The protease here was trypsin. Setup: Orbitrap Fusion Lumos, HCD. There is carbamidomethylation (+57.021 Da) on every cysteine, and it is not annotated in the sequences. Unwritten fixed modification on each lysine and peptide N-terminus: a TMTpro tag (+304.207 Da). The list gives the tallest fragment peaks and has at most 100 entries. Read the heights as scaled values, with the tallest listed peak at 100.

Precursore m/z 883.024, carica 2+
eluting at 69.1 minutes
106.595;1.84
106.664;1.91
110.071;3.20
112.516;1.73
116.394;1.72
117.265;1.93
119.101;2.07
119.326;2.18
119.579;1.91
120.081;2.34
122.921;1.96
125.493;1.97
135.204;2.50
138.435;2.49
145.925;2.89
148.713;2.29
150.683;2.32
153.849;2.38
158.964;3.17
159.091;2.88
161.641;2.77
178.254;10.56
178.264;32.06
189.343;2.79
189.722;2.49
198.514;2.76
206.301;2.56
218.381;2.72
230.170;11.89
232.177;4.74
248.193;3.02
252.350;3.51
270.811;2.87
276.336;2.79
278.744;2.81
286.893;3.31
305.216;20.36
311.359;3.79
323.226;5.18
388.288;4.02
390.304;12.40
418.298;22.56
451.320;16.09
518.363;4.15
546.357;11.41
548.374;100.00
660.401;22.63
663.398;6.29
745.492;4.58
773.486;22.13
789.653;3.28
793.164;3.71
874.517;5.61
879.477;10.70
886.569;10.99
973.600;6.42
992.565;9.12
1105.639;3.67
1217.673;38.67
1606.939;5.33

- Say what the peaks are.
  305.216 -> intact tag, 390.304 -> a1, 418.298 -> b1, 451.320 -> y1, 518.363 -> a2, 546.357 -> b2, 548.374 -> y2, 660.401 -> b3, 663.398 -> y3, 745.492 -> a4, 773.486 -> b4, 874.517 -> precursor-NH3 2+, 879.477 -> y5, 886.569 -> b5, 973.600 -> b6, 992.565 -> y6, 1105.639 -> y7, 1217.673 -> b8

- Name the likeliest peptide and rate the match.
  IQNILSEDPK
Assignment confidence: 99%

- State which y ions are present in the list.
  y1, y2, y3, y5, y6 and y7.